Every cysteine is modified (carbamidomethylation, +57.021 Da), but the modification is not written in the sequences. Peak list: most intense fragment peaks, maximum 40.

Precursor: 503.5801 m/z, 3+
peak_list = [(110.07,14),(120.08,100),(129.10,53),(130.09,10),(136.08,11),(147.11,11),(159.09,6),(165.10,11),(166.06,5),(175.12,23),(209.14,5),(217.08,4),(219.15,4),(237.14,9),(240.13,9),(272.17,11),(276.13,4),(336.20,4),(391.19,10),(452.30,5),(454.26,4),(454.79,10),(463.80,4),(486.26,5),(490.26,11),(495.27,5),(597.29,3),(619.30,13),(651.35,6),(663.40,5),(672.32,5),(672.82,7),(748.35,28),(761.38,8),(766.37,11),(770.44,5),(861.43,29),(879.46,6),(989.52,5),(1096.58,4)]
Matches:
1. FQDEKLEEVTDR (99%)
Monoisotopic mass: 1507.7155 Da; Precursor error: +2.0 ppm; Backbone bonds with an ion: 8 of 11; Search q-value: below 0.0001; Organism: Mytilus edulis; Precursor neutral mass: 1507.718 Da; Order taken from the database: F1-Q2, D3-E4, T10-D11
Fragment matches: y1 (175.12), y3 (391.19), y4 (490.26), y5 (619.30), y6 (748.35), y7 (861.43), y8 (989.52), y8++ (495.27), b2 (276.13), b6 (761.38), y8-H2O++ (486.26), y11-H2O++ (672.32), y11-NH3++ (672.82), int. TD (217.08), imm(F) (120.08)

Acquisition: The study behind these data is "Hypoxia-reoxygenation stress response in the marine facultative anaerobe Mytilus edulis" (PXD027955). The analysed material came from Mytilus edulis. Experimental condition: material: digestive gland mitochondria; extract: phosphoprotein enrichment; treatment: hypoxia-reoxygenation (10 min anoxia, 15 min reoxygenation). enzyme=trypsin. The instrument used was Q Exactive.